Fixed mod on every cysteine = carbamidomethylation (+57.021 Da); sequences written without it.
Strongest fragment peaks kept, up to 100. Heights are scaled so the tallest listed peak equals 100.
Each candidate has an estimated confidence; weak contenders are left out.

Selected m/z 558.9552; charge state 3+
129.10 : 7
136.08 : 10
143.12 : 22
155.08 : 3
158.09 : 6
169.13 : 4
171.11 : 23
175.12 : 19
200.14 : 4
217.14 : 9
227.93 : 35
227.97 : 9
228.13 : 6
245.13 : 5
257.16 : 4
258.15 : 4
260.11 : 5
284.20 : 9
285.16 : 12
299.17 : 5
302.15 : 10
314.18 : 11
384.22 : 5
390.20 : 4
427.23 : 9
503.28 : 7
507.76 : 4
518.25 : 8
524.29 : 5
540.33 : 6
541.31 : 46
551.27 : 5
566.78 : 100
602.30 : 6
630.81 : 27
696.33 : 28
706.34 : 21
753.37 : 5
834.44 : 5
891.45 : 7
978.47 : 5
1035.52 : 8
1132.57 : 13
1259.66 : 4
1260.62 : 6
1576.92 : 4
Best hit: unidentified
Precursor neutral mass: 1673.844 Da

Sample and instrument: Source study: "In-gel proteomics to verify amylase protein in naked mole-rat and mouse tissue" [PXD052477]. Species in the dataset: Mus musculus and Heterocephalus glaber. Conditions of this sample: extract: in-gel tryptic digest. Peptides were produced with trypsin as the protease. Fragmentation was carried out by HCD, with Orbitrap Exploris 480 as the instrument.